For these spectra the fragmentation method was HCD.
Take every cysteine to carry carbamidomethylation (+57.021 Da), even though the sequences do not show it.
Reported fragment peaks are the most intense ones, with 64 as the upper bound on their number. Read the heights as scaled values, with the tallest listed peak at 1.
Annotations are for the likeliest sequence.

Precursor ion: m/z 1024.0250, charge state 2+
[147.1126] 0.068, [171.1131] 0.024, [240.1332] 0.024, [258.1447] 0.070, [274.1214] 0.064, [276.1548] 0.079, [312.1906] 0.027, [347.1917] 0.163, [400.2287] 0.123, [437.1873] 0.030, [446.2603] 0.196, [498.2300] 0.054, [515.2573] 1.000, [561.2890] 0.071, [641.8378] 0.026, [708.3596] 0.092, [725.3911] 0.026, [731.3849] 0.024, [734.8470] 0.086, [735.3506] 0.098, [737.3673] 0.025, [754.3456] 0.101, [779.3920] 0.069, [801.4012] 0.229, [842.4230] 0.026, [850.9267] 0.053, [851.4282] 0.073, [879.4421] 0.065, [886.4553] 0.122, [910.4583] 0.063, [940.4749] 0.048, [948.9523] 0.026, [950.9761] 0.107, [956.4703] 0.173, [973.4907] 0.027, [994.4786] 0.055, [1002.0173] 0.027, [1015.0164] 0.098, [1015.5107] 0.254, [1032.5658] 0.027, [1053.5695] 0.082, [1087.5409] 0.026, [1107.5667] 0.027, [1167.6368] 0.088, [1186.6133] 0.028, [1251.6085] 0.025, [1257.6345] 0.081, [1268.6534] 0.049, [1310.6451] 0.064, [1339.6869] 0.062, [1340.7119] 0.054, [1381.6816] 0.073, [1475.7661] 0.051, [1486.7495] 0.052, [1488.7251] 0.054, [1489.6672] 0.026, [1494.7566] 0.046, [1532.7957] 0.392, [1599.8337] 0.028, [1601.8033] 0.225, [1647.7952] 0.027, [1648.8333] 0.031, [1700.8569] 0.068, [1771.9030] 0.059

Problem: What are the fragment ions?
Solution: 147.1126 -> y1 +K | 276.1548 -> y2 +E | 347.1917 -> y3 +A | 446.2603 -> y4 +V | 561.2890 -> y5 +D | 708.3596 -> y6 +F | 779.3920 -> y7 +A | 994.4786 -> y9 +NT | 1107.5667 -> y10 +L | 1532.7957 -> y14 | 1647.7952 -> y15 +D | 400.2287 -> b3 +RKD | 515.2573 -> b4 +D | 725.3911 -> b6 +PL | 940.4749 -> b8 +TN | 1053.5695 -> b9 +L | 1268.6534 -> b11 +NT | 1339.6869 -> b12 +A | 1486.7495 -> b13 +F | 1601.8033 -> b14 +D | 801.4012 -> b14(2+) | 1700.8569 -> b15 +V | 850.9267 -> b15(2+) | 1771.9030 -> b16 +A | 886.4553 -> b16(2+) | 950.9761 -> b17(2+) +E | 258.1447 -> y2-H2O | 498.2300 -> b4-NH3 | 1251.6085 -> b11-NH3 | 842.4230 -> b15-NH3(2+) | 1015.0164 -> p-H2O(2+) | 1015.5107 -> p-NH3(2+) | 171.1131 -> int VA | 312.1906 -> int PLT | 851.4282 -> b15(2+)+i

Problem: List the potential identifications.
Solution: RKDDPLTNLNTAFDVAEK [0.99]

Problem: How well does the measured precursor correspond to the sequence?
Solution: Calculated m/z 1024.0264 implies an error of -1.3 ppm.